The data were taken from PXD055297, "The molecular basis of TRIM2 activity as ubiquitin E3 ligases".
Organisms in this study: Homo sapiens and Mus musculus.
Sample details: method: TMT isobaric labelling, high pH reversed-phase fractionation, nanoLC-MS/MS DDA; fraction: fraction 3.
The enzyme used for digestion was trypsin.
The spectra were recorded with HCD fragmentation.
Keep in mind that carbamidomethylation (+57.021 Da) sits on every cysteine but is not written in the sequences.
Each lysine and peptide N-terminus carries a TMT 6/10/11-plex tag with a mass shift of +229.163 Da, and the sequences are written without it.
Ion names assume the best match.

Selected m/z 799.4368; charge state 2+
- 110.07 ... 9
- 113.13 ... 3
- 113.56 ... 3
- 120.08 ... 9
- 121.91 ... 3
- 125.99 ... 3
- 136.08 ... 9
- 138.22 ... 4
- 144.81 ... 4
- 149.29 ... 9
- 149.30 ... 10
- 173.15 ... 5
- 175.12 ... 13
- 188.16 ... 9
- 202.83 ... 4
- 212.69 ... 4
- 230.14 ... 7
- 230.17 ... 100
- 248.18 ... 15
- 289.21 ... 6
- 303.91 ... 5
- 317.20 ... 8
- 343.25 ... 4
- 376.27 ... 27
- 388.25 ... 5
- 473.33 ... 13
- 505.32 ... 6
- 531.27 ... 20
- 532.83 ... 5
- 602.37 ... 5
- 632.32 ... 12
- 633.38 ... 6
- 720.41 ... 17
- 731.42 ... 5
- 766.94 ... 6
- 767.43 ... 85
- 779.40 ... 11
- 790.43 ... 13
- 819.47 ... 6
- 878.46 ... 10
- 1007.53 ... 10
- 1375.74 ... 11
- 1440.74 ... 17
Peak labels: intact tag 230.17 | y1 376.27 | b2 531.27 | y4 720.41 | p-H2O++ 790.43 | b3 632.32 | b4 779.40 | b5 878.46 | F immonium 120.08 | y5 819.47 | y2 505.32 | y3 633.38 | a1 388.25
Sequences that fit:
- WDTFVSQEK (99%)
Modified residues: only the fixed ones; Chemical formula: C68[13C]8H114N14[15N]2O21; Monoisotopic mass: 1596.8554 Da; Explained intensity: 45%; Cleavages seen: 7 of 8; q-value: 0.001; Measured neutral mass: 1596.859 Da; Order not shown by the fragments: W1-D2